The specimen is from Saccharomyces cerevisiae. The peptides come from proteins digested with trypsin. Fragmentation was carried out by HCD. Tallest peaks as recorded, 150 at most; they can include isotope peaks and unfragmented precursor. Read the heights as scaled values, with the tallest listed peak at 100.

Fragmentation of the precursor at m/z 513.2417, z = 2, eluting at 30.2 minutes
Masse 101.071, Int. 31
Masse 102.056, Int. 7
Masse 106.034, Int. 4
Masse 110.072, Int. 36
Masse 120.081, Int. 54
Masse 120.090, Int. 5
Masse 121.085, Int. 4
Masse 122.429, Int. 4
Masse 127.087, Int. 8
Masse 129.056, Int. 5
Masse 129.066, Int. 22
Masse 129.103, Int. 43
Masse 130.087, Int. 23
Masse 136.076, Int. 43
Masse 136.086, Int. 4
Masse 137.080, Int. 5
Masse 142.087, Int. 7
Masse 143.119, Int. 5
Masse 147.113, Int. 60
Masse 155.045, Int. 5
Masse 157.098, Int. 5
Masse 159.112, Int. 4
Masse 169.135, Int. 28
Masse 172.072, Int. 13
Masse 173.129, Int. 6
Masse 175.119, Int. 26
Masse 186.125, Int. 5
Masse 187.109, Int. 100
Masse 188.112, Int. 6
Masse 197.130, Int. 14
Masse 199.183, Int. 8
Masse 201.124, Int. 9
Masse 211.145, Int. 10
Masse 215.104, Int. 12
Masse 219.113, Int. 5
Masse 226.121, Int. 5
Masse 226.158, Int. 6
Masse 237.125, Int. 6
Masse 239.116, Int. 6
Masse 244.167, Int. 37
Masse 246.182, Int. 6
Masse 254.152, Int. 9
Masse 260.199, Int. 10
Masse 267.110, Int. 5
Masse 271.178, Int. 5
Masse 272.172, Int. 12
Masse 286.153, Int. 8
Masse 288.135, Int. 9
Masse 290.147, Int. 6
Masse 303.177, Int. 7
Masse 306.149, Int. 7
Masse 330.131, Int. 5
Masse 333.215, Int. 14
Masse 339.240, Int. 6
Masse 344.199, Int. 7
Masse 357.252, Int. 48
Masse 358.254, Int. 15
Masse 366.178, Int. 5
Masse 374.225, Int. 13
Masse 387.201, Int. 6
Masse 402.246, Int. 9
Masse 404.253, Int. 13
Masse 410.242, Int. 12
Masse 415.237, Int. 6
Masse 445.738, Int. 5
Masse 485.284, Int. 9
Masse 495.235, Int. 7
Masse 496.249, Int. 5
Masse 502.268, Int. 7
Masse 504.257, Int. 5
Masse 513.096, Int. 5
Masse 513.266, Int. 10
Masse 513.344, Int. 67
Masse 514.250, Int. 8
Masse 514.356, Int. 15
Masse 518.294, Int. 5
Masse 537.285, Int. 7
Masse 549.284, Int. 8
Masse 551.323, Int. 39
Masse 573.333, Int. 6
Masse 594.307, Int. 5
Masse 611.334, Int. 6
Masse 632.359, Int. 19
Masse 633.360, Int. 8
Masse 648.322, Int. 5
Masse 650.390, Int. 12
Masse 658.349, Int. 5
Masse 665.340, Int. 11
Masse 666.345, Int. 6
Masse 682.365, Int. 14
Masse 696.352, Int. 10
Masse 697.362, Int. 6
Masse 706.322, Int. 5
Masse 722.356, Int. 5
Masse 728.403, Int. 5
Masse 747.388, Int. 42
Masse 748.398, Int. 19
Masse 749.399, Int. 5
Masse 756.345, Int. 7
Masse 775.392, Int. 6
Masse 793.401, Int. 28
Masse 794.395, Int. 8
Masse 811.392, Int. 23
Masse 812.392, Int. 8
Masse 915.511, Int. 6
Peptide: DVDFM[Oxidation]VQR - near certain, 99%
Elemental formula: C43H68N12O15S
Monoisotopic mass: 1024.4648 Da
Precursor error: +4.0 ppm
Intensity explained: 20%
Bond coverage: 6 of 7
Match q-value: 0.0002
Taxon: Saccharomyces cerevisiae
Neutral mass: 1024.469 Da
Order not shown by the fragments: D1-V2
Peak identities: {"187.109": "a2", "120.081": "immonium F", "101.071": "immonium Q", "175.119": "y1", "215.104": "b2", "696.352": "y5", "402.246": "y3", "485.284": "y4-CH4SO", "549.284": "y4", "286.153": "y2-NH3", "303.177": "y2", "188.112": "a2 isotope", "330.131": "b3", "121.085": "immonium F isotope"}
Probable co-eluting peptide: AGQTHLGQPVFASVK (3+), giving b2 129.066, y1 147.113, y2 246.182, y3 333.215, y4 404.253, b5 495.235, y5 551.323, y6 650.390, b7 665.340, b8 793.401